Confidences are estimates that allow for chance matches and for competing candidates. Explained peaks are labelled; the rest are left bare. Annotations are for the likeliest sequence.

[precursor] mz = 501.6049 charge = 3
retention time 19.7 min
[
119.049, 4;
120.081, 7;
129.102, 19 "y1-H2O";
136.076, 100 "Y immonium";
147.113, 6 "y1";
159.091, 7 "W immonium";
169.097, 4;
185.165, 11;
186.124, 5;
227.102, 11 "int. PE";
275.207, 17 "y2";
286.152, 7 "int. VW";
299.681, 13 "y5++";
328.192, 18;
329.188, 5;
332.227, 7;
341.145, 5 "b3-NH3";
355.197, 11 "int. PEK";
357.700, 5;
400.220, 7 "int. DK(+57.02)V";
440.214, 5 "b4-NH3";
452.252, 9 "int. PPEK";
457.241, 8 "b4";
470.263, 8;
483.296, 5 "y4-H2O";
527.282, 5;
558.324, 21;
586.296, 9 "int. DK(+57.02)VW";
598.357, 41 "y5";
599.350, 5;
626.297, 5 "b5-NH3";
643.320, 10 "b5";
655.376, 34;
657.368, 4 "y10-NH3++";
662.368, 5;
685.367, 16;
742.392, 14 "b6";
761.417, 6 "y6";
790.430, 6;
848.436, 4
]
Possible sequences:
- GDK(+57.02)VWVYPPEKK | low
- (+57.02)-GDKVWVYPPEKK | very low
- GD(+57.02)KVWVYPPEKK | very low
Localization is not certain.
Measured neutral mass: 1501.793 Da

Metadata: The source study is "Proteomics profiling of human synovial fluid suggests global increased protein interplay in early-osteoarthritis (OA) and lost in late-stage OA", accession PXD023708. The sample originates from Homo sapiens. The sample: material: synovial fluid; clinical group: knee osteoarthritis. The digesting enzyme was trypsin. Recorded with HCD fragmentation (instrument: Q Exactive HF-X).